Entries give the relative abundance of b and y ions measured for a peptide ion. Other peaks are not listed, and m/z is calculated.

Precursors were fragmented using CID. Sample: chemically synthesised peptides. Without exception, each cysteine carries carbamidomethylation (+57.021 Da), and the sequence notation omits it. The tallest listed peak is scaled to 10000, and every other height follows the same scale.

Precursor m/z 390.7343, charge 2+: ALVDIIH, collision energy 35
185.1284,3701 [b2]
269.1608,100 [y2]
284.1969,1000 [b3]
298.6738,400 [y5(2+)]
355.2158,300 [y6(2+)]
382.2449,800 [y3]
497.2718,2400 [y4]
512.3079,200 [b5]
596.3402,10000 [y5]

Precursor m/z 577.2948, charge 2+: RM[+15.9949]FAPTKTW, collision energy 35
205.0972,952 [y1]
306.1448,4602 [y2]
424.7260,793 [b7(2+)]
425.7265,159 [y7(2+)]
434.2398,1587 [y3]
451.2122,317 [b3]
475.2498,9204 [b8(2+)]
522.2493,3015 [b4]
619.3021,159 [b5]
632.3402,1111 [y5]
703.3774,317 [y6]
720.3497,3333 [b6]
848.4447,10000 [b7]
949.4924,317 [b8]

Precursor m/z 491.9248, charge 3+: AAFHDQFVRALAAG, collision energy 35
147.0764,714 [y2]
218.1135,1071 [y3]
335.6508,179 [b6(2+)]
402.2347,357 [y5]
402.7400,893 [y8(2+)]
409.1850,714 [b7(2+)]
458.7192,1071 [b8(2+)]
536.7698,1250 [b9(2+)]
558.3358,1250 [y6]
628.8304,6250 [b11(2+)]
657.4042,893 [y7]
664.3489,10000 [b12(2+)]
666.3464,3035 [y12(2+)]
670.2944,179 [b6]
701.8649,357 [y13(2+)]
817.3628,357 [b7]

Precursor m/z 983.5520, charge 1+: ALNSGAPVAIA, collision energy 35
470.2973,3401 [y5]
514.2620,500 [b6]
541.3344,200 [y6]
598.3559,200 [y7]
685.3879,400 [y8]
710.3832,1899 [b8]
781.4203,3301 [b9]
799.4308,500 [y9]
894.5043,10000 [b10]
912.5149,300 [y10]

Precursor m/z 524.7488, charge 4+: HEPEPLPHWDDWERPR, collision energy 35
175.1190,100 [y1]
214.6400,300 [y3(2+)]
267.1088,2200 [b2]
272.1717,100 [y2]
295.6321,500 [b5(2+)]
364.1616,200 [b3]
372.2010,2900 [y5(2+)]
428.2728,200 [y3]
429.7145,900 [y6(2+)]
432.8671,700 [y9(3+)]
451.8668,200 [b11(3+)]
465.2180,8501 [y10(3+)]
469.2299,500 [b8(2+)]
487.2279,500 [y7(2+)]
493.2041,3201 [b4]
502.9128,200 [y11(3+)]
513.8932,300 [b12(3+)]
535.2637,3101 [y12(3+)]
562.2696,200 [b9(2+)]
580.2676,1899 [y8(2+)]
590.2569,500 [b5]
610.6288,7798 [y14(3+)]
619.7831,500 [b10(2+)]
641.2921,200 [b15(3+)]
648.7971,1600 [y9(2+)]
653.6430,200 [y15(3+)]
677.2966,2000 [b11(2+)]
697.3234,10000 [y10(2+)]
703.3409,2000 [b6]
743.3947,300 [y5]
753.8655,100 [y11(2+)]
802.3918,6001 [y12(2+)]
858.4217,200 [y6]

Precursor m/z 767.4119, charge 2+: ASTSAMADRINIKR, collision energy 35
303.2139,300 [y2]
347.1561,200 [b4]
416.2980,300 [y3]
418.1932,400 [b5]
493.2987,400 [y8(2+)]
502.7451,200 [b10(2+)]
530.3409,500 [y4]
549.2337,300 [b6]
558.8190,400 [y9(2+)]
594.3375,500 [y10(2+)]
616.3086,200 [b12(2+)]
620.2708,400 [b7]
637.8535,1100 [y11(2+)]
643.4250,1899 [y5]
680.3561,800 [b13(2+)]
688.3774,1100 [y12(2+)]
731.8934,1200 [y13(2+)]
735.2978,4800 [b8]
799.5261,3701 [y6]
891.3989,900 [b9]
914.5530,300 [y7]
1004.4830,400 [b10]
1118.5259,1100 [b11]
1231.6100,1200 [b12]
1359.7050,10000 [b13]

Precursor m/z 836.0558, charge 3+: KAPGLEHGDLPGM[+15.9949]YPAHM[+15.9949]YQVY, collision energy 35
281.1496,566 [y2]
453.2274,378 [b9(2+)]
509.7694,1132 [b10(2+)]
558.2958,378 [b11(2+)]
572.2715,189 [y4]
596.3402,189 [b6]
660.3243,1132 [b13(2+)]
696.2916,378 [y11(2+)]
733.3992,944 [b7]
744.8179,2832 [y12(2+)]
790.4206,378 [b8]
801.3600,1510 [y13(2+)]
825.9009,189 [b16(2+)]
856.3658,189 [y6]
887.3842,189 [y15(2+)]
894.4303,566 [b17(2+)]
905.4476,944 [b9]
955.9136,378 [y16(2+)]
967.9480,566 [b18(2+)]
1018.5316,2265 [b10]
1020.4349,566 [y17(2+)]
1024.4557,1321 [y8]
1049.4797,2454 [b19(2+)]
1105.4877,755 [y19(2+)]
1113.5090,10000 [b20(2+)]
1115.5844,189 [b11]
1154.0140,4341 [y20(2+)]
1163.0432,4152 [b21(2+)]
1172.6058,189 [b12]
1187.5190,378 [y9]
1189.5326,2076 [y21(2+)]
1488.6287,189 [y12]

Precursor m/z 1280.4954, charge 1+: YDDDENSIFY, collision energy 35
394.1245,300 [b3]
509.1514,1500 [b4]
638.1940,1500 [b5]
643.3086,400 [y5]
752.2369,1899 [b6]
772.3512,700 [y6]
839.2690,1500 [b7]
952.3530,10000 [b8]
1099.4215,6602 [b9]